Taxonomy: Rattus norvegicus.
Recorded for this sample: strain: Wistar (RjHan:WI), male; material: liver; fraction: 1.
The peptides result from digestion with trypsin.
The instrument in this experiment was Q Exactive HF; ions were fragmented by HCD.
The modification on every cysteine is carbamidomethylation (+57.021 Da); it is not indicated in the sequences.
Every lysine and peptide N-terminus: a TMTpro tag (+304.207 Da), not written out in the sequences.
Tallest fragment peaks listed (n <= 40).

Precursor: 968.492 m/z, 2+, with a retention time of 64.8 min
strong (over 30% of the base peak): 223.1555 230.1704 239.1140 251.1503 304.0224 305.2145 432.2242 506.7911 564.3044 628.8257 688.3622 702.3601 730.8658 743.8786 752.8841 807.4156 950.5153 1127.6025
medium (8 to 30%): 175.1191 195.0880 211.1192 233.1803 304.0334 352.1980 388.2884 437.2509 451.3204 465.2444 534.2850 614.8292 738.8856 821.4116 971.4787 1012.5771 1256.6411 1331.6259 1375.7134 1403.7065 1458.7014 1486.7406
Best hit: CKDDEFTHLY, secure
Elemental formula: C74[13C]14H132N16[15N]4O26S
Theoretical neutral mass: 1934.9693 Da
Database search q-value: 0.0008
Taxon: Rattus norvegicus
Precursor neutral mass: 1934.969 Da
Peptide ends: one end was not made by the enzyme
Order not fixed by the main ion series: K2-D3, L9-Y10
What each peak is: 305.2145 cleaved tag; 352.1980 THL internal; 432.2242 y(3); 437.2509 a(1); 465.2444 b(1); 628.8257 b(5)^2; 702.3601 b(6)^2; 743.8786 b(7)-H2O^2; 752.8841 b(7)^2; 821.4116 b(8)^2; 1012.5771 b(3); 1127.6025 b(4); 1256.6411 b(5); 1375.7134 a(6); 1403.7065 b(6); 1486.7406 b(7)-H2O